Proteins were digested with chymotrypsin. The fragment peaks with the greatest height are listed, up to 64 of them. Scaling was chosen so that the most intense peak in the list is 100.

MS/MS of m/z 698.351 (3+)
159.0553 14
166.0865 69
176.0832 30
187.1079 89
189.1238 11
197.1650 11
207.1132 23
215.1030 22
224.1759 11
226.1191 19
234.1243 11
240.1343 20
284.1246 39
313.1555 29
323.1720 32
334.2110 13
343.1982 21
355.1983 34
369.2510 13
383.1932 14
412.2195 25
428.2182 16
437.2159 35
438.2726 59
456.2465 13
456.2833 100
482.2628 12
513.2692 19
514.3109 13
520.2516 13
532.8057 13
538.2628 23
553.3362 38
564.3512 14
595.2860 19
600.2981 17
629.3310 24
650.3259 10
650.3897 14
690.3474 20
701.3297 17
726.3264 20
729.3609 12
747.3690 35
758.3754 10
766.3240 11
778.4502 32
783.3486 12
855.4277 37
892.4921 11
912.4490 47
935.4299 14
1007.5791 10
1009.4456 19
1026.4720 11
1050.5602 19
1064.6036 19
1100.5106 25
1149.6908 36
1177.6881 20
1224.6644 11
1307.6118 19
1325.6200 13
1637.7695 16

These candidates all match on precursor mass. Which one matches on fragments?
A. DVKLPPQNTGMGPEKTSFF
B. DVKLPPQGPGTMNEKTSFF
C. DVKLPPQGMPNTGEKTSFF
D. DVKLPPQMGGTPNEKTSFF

Option: A; peptide: DVKLPPQNTGMGPEKTSFF. Matched b and y ion counts: 17 for A, 11 for B, 11 for C and 11 for D.

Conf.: 0.99
Peak labels: y1 at 166.09, y2 at 313.16, y5 at 629.33, y6 at 758.38, y7 at 855.43, y7++ at 428.22, y8 at 912.45, y10 at 1100.51, y15 at 1637.77, b2 at 215.10, b3 at 343.20, b4 at 456.28, b5 at 553.34, b6 at 650.39, b7 at 778.45, b8 at 892.49, b10 at 1050.56, y9-NH3 at 1026.47, b4-H2O at 438.27, a2 at 187.11, internal PQ at 226.12, internal GPE at 284.12, internal PPQ at 323.17, internal PEK at 355.20, internal GPEK at 412.22, internal PPQN at 437.22, internal PEKT at 456.25, internal PPQNT at 538.26, internal PPQNTG at 595.29, internal PEKTSF at 690.35